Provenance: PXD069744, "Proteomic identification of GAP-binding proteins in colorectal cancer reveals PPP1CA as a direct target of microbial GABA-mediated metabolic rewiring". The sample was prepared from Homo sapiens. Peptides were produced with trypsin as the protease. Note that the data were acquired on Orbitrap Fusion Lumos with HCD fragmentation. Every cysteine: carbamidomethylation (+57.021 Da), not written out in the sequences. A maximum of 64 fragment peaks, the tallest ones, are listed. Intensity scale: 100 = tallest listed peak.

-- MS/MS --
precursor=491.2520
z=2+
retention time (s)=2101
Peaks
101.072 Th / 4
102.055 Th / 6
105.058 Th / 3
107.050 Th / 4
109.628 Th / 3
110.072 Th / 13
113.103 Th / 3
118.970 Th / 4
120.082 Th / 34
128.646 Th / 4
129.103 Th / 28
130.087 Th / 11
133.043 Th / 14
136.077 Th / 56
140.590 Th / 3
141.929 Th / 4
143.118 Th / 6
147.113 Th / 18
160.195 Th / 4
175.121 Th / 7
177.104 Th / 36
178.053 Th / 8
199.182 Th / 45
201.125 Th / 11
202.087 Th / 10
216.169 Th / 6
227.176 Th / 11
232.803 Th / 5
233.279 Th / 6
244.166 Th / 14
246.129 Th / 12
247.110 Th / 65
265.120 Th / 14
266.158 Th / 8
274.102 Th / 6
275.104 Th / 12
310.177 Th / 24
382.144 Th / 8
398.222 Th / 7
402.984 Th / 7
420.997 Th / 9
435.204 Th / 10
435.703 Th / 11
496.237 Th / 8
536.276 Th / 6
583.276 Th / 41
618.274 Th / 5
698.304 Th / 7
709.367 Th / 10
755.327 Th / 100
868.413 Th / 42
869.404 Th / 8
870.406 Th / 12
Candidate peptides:
#1 ILGDSGEYK [almost certain, 99%]
Modified residues: none; Error: +8.1 ppm; Intensity explained: 49%; Backbone bonds with an ion: 7 of 8; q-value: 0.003; Protein: Peptidyl-tRNA hydrolase 2, mitochondrial (PTRH2, Q9Y3E5); Position in protein: 58-66; Organism: Homo sapiens; Observed mass: 980.489 Da; Order not fixed by the main ion series: G6-E7
Marked peaks: imm E = 102.055, y1-H2O = 129.103, y1-NH3 = 130.087, imm Y = 136.077, y1 = 147.113, a2 = 199.182, b2 = 227.176, y2 = 310.177, y4 = 496.237, y5 = 583.276, y6 = 698.304, y7 = 755.327, y8 = 868.413